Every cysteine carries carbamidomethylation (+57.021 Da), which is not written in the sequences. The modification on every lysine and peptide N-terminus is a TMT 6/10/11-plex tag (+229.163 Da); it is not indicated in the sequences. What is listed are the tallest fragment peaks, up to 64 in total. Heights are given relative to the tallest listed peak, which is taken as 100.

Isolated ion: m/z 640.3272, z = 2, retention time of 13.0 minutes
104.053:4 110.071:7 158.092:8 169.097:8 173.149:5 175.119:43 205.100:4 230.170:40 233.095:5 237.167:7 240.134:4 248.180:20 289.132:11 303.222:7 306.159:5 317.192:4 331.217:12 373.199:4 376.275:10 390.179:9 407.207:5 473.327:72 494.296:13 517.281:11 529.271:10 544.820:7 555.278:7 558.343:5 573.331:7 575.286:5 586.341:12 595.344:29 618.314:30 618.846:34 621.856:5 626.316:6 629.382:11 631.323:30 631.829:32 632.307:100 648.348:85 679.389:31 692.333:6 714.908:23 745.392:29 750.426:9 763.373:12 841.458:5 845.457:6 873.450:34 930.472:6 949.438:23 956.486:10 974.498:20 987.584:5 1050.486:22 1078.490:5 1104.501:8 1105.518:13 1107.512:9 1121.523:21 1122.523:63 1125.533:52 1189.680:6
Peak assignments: 175.12 = y1 +R, 306.16 = y2 +M, 407.21 = y3 +T, 648.35 = y5 +LQ, 763.37 = y6 +D, 949.44 = y8 +GE, 331.22 = b1 +T, 517.28 = b3 +GE, 632.31 = b4 +D, 745.39 = b5 +L, 873.45 = b6 +Q, 974.50 = b7 +T, 158.09 = y1-NH3, 289.13 = y2-NH3, 390.18 = y3-NH3, 956.49 = b7-H2O, 303.22 = a1, 845.46 = a6, 631.32 = parent-H2O^2, 205.10 = int TM-CO, 233.10 = int TM, 104.05 = immonium M, 230.17 = tag ion, 631.83 = parent-H2O^2 iso1
Likeliest peptide: TGEDLQTMR (confidence 0.99)
Molecular formula: C49[13C]4H91N14[15N]O19S | Monoisotopic mass: 1278.6441 Da | Matched intensity: 47% | Cleavages seen: 7 of 8 | Species: Chaetomium thermophilum

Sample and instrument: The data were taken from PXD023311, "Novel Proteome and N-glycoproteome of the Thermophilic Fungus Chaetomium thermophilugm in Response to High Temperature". Taxonomy: Thermochaetoides thermophila. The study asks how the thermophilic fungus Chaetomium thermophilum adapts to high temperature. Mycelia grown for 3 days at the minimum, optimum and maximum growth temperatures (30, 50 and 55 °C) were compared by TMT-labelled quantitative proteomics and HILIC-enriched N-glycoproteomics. Sample conditions: strain: CGMCC 3.17990; material: mycelium; medium: CCM medium; time: 3 days growth; temperature: 30, 50 and 55 °C mixed in one TMT set; fraction: 6. Enzyme: trypsin. For these measurements the instrument was Q Exactive Plus and fragmentation was done by HCD.